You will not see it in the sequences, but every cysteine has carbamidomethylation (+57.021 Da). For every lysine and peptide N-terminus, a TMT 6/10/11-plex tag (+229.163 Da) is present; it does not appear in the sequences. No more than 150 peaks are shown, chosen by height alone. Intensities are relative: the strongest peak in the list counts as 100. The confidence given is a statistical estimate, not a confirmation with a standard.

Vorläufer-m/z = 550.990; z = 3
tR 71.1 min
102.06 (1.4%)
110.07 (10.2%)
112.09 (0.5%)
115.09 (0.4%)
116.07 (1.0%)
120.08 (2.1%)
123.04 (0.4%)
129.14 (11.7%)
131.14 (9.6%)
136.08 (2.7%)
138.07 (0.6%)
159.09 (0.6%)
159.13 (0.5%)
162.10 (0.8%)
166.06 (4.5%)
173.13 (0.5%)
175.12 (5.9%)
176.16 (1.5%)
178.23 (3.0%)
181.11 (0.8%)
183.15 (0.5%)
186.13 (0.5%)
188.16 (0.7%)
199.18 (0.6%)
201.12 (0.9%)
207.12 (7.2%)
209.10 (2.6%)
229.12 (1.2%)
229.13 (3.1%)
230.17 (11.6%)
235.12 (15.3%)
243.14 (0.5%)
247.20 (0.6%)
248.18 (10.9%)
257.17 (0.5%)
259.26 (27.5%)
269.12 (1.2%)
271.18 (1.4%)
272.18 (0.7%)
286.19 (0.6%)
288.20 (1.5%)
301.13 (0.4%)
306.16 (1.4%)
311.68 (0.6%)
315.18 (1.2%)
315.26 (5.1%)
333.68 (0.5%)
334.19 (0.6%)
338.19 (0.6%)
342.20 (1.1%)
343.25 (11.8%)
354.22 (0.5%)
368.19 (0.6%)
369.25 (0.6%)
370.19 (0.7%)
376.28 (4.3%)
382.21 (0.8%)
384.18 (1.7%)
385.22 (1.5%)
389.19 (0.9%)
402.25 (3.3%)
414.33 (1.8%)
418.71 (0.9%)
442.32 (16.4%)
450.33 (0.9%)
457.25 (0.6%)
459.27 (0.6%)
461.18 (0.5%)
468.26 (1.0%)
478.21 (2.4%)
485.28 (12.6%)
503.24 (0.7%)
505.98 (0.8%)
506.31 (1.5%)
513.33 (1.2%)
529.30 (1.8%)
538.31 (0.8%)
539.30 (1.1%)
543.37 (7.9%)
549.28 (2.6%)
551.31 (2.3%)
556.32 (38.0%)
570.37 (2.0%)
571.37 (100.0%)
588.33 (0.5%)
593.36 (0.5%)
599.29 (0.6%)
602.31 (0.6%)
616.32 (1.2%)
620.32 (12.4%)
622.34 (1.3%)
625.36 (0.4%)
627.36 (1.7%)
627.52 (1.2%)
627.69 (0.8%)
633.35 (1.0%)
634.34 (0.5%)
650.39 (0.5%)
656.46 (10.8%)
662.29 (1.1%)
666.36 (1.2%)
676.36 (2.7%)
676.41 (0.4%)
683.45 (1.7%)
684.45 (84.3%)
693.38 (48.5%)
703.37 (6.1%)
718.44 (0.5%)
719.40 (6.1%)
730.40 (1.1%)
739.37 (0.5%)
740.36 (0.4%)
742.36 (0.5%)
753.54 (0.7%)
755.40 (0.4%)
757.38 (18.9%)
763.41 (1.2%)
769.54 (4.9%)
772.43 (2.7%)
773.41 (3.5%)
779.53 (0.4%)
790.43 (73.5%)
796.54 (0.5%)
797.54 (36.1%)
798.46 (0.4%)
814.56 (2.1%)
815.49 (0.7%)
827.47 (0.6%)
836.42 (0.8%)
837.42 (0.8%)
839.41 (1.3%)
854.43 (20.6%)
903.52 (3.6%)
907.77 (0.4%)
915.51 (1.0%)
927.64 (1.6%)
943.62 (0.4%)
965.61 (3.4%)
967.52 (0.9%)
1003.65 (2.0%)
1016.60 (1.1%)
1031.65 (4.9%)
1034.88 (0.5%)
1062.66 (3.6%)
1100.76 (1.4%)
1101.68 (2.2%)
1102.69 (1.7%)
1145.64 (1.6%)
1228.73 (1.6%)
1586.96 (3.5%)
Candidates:
1. LVELLPHAM[+15.9949]NLR - very strong
Modifications: oxidation on M9
Theoretical neutral mass: 1649.9490 Da
Explained intensity: 78%
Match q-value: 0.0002
Protein match: Putative carbonic anhydrase YtiB (ytiB, O34872)
Position in protein: 43-54
Species: Bacillus subtilis
Measured neutral mass: 1649.948 Da
Labelled peaks: y1 at 175.12, y2 at 288.20, y3 at 402.25, y4 at 549.28, y5 at 620.32, y6 at 757.38, y7 at 854.43, y8 at 967.52, b1 at 343.25, b2 at 442.32, b3 at 571.37, b4 at 684.45, b5 at 797.54, b7 at 1031.65, b9++ at 625.36, y2-NH3 at 271.18, y3-NH3 at 385.22, y4-CH4SO at 485.28, y5-CH4SO at 556.32, y6-CH4SO at 693.38, y7-CH4SO at 790.43, y8-CH4SO at 903.52, y9-CH4SO at 1016.60, y10-CH4SO at 1145.64, b5-H2O at 779.53, a1 at 315.26, a2 at 414.33, a3 at 543.37, a4 at 656.46, a5 at 769.54, a7 at 1003.65, HA-CO internal at 181.11, VE-CO internal at 201.12, PH-CO internal at 207.12, HA internal at 209.10, VE internal at 229.12, PH internal at 235.12, EL internal at 243.14, PHA internal at 306.16, VEL internal at 342.20, Imm-E at 102.06, Imm-H at 110.07, Imm-R-NH3 at 112.09, whole tag at 230.17, reporter ion at 129.14, reporter ion at 131.14

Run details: Source organism: Bacillus subtilis PY79. Sample conditions: strain: PY79; material: mature spores; extract: high pH reversed-phase peptide fraction; fraction: 7. The proteins underwent trypsin digestion. Spectra from Orbitrap Fusion.